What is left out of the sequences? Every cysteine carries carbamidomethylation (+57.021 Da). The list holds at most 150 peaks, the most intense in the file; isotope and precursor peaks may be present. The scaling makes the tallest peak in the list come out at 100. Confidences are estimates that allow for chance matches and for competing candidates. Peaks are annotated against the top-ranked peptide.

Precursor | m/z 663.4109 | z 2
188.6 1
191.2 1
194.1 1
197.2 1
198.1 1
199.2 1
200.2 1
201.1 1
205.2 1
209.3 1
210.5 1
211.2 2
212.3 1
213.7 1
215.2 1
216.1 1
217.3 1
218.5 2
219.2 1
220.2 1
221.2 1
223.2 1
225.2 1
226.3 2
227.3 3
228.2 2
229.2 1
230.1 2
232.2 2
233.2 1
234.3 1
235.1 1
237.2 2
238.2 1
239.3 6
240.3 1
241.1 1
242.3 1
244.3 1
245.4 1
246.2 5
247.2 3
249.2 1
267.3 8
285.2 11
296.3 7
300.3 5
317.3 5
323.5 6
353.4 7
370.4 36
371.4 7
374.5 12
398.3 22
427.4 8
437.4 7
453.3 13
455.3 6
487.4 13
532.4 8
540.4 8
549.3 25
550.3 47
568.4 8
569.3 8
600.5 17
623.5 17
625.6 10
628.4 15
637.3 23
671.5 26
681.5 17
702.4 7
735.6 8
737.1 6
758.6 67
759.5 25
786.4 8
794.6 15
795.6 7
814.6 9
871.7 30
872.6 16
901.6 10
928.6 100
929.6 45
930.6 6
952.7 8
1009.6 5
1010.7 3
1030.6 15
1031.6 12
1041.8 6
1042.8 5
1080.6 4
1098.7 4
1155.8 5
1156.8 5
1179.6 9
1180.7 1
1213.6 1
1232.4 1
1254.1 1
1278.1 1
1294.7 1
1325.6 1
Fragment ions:
y(2)+	246.2
b(4)-H2O+	267.3
b(4)+	285.2
y(3)-NH3+	300.3
y(3)+	317.3
a(5)+	370.4
y(4)+	374.5
b(5)+	398.3
a(6)+	427.4
b(6)-H2O+	437.4
b(6)+	455.3
y(5)+	487.4
y(12)++ or b(7)-H2O+	550.3
b(7)+	568.4
y(6)+	600.5
y(7)+	671.5
y(8)+	758.6
y(8)+ isotope	759.5
y(9)+	871.7
y(9)+ isotope	872.6
y(10)+	928.6
y(10)+ isotope	929.6
b(11)+	952.7
b(12)+	1009.6
b(12)+ isotope	1010.7
y(11)+	1041.8
y(11)+ isotope	1042.8
y(12)+	1098.7
y(13)+	1155.8
Proposed sequence: GLGGIGLSAIIGAVK
Match confidence: confident, 99%
Elemental formula: C60H108N16O17; Monoisotopic mass: 1324.8078 Da; Explained intensity: 62%; Backbone bonds with an ion: 12 of 14; Observed mass: 1324.807 Da; Specificity: one end was not made by the enzyme; Order not fixed by the main ion series: G1-L2, V14-K15

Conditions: Enzyme: trypsin. Instrument = LTQ Orbitrap Velos. Fragment masses are of low resolution, good to about 0.5 m/z.